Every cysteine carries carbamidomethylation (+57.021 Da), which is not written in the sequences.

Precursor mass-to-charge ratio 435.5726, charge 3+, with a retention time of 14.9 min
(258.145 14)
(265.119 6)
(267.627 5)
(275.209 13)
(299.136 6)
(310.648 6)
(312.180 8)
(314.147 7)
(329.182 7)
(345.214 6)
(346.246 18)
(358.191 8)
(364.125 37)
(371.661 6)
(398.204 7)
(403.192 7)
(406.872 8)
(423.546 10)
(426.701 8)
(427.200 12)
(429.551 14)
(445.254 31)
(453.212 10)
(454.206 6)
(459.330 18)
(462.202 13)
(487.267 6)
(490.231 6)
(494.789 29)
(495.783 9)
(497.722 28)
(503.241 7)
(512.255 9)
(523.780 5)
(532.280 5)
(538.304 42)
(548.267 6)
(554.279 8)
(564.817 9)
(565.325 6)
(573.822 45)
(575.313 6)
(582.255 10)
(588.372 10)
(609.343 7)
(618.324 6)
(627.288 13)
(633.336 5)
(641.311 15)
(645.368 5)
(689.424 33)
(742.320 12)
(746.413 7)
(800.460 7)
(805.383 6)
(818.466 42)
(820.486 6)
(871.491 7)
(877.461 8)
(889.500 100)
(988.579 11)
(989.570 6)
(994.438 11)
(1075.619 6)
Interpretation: SAASVAETEIAKK 99%
PTMs: none | Formula: C55H97N15O21 | Precursor error: -1.8 ppm | Share of listed intensity explained: 54% | Bonds covered: 11 of 12 | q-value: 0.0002 | Precursor neutral mass: 1303.696 Da | Specificity: one end was not made by the enzyme | Stretches of unproven order: none
Peaks accounted for:
ion	m/z
internal ASV	258.145
y2	275.209
b4-18	299.136
internal AASV	329.182
y6^2	345.214
y3	346.246
b5-18	398.204
y8^2	445.254
y4	459.330
y9^2	494.789
y10^2	538.304
y11-18^2	564.817
y11^2	573.822
y5	588.372
y12^2	609.343
y6	689.424
y7-18	800.460
y7	818.466
y8-18	871.491
y8	889.500
y9	988.579

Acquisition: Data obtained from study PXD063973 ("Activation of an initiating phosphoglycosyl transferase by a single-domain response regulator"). Sampled organism(s): Myxococcus xanthus DK 1622. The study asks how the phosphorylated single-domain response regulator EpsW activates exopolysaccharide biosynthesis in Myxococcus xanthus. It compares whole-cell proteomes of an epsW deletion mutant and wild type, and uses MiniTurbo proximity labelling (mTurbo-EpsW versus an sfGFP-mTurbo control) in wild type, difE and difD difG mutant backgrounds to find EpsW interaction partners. Recorded for this sample: strain: DK1622 background; material: cells. Protease: trypsin. Measured on Orbitrap Exploris 480 (HCD).